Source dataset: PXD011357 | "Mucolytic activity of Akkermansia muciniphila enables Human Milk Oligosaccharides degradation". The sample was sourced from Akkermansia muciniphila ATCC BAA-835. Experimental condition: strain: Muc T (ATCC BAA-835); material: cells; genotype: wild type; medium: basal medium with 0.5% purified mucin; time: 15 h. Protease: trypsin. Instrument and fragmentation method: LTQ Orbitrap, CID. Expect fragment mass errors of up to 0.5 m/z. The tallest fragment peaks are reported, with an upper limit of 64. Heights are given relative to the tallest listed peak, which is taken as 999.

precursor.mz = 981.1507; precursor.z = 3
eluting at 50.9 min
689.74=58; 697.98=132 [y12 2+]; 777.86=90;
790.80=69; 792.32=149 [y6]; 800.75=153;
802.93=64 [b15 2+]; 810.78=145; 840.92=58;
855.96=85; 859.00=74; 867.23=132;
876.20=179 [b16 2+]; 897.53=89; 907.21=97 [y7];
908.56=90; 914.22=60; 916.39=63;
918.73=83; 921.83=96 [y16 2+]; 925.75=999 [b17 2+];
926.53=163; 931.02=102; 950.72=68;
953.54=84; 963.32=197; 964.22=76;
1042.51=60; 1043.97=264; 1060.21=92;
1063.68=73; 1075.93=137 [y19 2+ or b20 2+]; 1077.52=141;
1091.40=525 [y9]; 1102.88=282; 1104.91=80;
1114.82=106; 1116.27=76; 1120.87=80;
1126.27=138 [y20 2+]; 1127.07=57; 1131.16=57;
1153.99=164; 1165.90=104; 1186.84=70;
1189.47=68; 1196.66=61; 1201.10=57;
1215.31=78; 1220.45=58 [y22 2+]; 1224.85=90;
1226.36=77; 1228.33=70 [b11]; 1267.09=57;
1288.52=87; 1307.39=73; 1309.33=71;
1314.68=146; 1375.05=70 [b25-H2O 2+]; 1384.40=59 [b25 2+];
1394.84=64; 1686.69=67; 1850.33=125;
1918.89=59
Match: MEQLGMTPVLQGYVGFVPSDFQENVR [0.90]
Modifications: none; Theoretical neutral mass: 2940.4150 Da; Matched intensity: 36%